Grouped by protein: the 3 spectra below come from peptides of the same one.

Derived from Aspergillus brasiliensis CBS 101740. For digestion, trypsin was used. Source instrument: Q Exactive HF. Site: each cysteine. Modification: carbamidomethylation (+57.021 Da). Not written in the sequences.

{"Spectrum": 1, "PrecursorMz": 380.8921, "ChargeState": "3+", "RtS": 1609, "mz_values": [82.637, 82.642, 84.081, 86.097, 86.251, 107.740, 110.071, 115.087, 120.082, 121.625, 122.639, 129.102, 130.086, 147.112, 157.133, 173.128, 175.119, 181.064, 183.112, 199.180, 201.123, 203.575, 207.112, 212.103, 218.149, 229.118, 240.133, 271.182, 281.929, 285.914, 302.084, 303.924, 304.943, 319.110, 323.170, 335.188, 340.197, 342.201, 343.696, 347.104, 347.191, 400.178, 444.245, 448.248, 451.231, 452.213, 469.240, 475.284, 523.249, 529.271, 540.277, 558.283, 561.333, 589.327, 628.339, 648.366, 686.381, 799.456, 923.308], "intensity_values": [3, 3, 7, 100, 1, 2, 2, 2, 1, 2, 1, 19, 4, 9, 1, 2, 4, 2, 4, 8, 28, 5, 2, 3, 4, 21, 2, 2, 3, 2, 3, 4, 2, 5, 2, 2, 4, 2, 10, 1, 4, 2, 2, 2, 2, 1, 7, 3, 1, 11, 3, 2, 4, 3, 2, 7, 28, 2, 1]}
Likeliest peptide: IDLIPNKEAK
Estimated confidence: confident
Peaks accounted for: 84.081: K-NH3 immonium, 86.097: L/I immonium, 129.102: y1-H2O, 130.086: y1-NH3, 147.112: y1, 201.123: a2, 212.103: int PN, 218.149: y2, 229.118: b2, 340.197: int PNK, 342.201: b3, 343.696: y6++, 347.191: y3, 469.240: int PNKE, 475.284: y4, 540.277: int PNKEA, 589.327: y5, 648.366: b6-H2O, 686.381: y6, 799.456: y7

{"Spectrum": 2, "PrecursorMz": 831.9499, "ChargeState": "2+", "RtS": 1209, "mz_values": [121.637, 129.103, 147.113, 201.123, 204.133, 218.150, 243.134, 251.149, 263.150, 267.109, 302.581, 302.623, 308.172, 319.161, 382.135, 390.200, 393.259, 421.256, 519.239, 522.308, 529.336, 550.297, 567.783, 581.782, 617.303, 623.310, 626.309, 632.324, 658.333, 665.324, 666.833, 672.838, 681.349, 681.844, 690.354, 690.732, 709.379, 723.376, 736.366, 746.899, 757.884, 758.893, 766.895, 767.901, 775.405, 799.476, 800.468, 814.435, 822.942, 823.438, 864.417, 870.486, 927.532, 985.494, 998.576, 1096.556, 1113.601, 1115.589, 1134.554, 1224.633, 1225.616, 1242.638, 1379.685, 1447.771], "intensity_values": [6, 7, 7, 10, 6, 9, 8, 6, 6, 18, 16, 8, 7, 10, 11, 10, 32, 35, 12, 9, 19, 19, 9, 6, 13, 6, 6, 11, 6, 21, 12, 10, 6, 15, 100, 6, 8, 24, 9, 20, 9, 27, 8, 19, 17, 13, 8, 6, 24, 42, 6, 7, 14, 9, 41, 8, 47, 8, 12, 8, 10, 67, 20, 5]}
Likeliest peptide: LGIHEDAQNRPTLAK
Estimated confidence: confident
Peaks accounted for: 129.103: y1-H2O, 147.113: y1, 201.123: y2-NH3, 218.150: y2, 251.149: int IH, 267.109: int HE, 308.172: int GIH, 382.135: int HED, 393.259: a4, 421.256: b4, 529.336: y5, 550.297: b5, 567.783: b10++, 665.324: b6, 666.833: b12++, 681.349: y12-H2O++, 681.844: y12-NH3++, 690.354: y12++, 723.376: b13++, 736.366: b7, 746.899: y13++, 758.893: b14++, 766.895: y14-NH3++, 775.405: y14++, 799.476: y7, 822.942: precursor-H2O++, 823.438: precursor-NH3++, 864.417: b8, 927.532: y8, 998.576: y9, 1096.556: y10-NH3, 1113.601: y10, 1134.554: b10, 1224.633: y11-H2O, 1225.616: y11-NH3, 1242.638: y11, 1379.685: y12

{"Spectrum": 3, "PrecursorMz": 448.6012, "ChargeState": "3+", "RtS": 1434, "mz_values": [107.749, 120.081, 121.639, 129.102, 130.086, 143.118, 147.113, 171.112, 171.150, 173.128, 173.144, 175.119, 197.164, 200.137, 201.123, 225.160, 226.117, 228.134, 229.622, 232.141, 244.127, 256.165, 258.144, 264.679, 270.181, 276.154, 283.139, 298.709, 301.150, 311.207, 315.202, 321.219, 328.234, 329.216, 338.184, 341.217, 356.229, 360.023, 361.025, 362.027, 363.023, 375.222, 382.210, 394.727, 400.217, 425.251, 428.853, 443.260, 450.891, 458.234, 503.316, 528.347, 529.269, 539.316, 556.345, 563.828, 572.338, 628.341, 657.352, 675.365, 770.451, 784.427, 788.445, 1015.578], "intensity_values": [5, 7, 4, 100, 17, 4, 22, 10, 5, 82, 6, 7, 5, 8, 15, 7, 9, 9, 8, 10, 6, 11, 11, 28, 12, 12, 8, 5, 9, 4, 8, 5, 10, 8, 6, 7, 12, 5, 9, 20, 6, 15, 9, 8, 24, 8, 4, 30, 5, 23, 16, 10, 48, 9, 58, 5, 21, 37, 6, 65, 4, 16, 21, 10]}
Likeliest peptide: SLKNILGDKVEK
Estimated confidence: confident
Peaks accounted for: 129.102: y1-H2O, 130.086: y1-NH3, 147.113: y1, 173.128: a2, 200.137: int NI-CO, 201.123: b2, 228.134: int NI, 244.127: int DK, 258.144: y2-H2O, 276.154: y2, 301.150: int GDK, 311.207: b3-H2O, 329.216: b3, 338.184: y6++, 341.217: int NIL, 356.229: int LKN, 375.222: y3, 394.727: y7++, 400.217: int GDKV, 425.251: b4-H2O, 443.260: b4, 503.316: y4, 528.347: a5, 539.316: b5-NH3, 556.345: b5, 563.828: y10-NH3++, 572.338: y10++, 657.352: y6-H2O, 675.365: y6, 788.445: y7, 1015.578: y9
Probable co-eluting peptide: LGVVAPEGR, charge 2, m/z 449.26; its peaks: 171.112: b2, 175.119: y1, 232.141: y2, 270.181: b3, 458.234: y4, 529.269: y5, 628.341: y6, 784.427: y8

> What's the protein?
Histidine kinase/HSP90-like ATPase domain-containing protein (ASPBRDRAFT_131464, A0A1L9UCE4).

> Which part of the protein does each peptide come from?
IDLIPNKEAK (64-73), LGIHEDAQNRPTLAK (421-435), SLKNILGDKVEK (547-558).

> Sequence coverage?
The peptides include 37 of the 702 residues of the protein (5%).